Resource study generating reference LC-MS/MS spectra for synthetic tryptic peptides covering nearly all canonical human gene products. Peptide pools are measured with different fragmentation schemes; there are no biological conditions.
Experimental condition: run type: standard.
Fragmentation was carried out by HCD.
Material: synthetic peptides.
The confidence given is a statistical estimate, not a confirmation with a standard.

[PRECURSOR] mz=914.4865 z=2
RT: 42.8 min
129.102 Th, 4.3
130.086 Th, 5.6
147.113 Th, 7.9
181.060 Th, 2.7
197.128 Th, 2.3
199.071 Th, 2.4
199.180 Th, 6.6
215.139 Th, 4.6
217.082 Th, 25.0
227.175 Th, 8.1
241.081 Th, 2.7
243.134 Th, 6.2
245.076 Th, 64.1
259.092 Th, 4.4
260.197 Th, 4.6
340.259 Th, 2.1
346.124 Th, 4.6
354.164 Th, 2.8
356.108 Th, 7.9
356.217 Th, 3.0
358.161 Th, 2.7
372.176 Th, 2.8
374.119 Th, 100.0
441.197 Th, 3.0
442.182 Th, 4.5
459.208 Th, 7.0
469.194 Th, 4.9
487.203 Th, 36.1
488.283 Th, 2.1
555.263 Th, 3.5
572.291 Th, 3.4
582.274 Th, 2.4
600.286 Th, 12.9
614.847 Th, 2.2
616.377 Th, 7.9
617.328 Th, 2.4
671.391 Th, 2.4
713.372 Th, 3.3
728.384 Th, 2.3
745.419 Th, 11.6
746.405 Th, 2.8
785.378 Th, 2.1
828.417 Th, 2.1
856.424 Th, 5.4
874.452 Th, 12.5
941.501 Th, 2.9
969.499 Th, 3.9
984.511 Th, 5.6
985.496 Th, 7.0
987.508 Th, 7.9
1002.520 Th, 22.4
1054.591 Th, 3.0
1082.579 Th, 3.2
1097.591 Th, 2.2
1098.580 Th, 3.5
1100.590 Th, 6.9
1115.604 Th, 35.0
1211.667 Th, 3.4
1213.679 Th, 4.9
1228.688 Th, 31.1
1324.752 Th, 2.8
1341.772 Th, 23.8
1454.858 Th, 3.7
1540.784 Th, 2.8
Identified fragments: 129.10 -> y(1)-H2O | 130.09 -> y(1)-NH3 | 147.11 -> y(1) | 199.18 -> internal IL-CO | 215.14 -> internal EI-CO | 217.08 -> a(2) | 227.18 -> internal IL | 241.08 -> internal EE-H2O | 243.13 -> internal EI | 245.08 -> b(2) | 259.09 -> internal EE | 260.20 -> y(2) | 340.26 -> internal ILL | 346.12 -> a(3) | 354.16 -> internal EEI-H2O | 356.11 -> b(3)-H2O | 356.22 -> internal EIL | 372.18 -> internal EEI | 374.12 -> b(3) | 459.21 -> a(4) | 469.19 -> b(4)-H2O | 487.20 -> b(4) | 572.29 -> a(5) | 582.27 -> b(5)-H2O | 600.29 -> b(5) | 614.85 -> y(10)(2+) | 616.38 -> y(5) | 671.39 -> y(11)(2+) | 713.37 -> b(6) | 745.42 -> y(6) | 984.51 -> y(8)-H2O | 985.50 -> y(8)-NH3 | 1002.52 -> y(8) | 1097.59 -> y(9)-H2O | 1098.58 -> y(9)-NH3 | 1115.60 -> y(9) | 1211.67 -> y(10)-NH3 | 1228.69 -> y(10) | 1324.75 -> y(11)-NH3 | 1341.77 -> y(11) | 1454.86 -> y(12)
Shortlist:
1. DEEILLLQEEREALK [99%]
Chemical formula: C79H134N20O29 | Mass error: -2.2 ppm | Share of listed intensity explained: 85% | Bond coverage: 10 of 14 | Precursor neutral mass: 1826.958 Da | Order not shown by the fragments: D1-E2, Q8-E9, R11-A13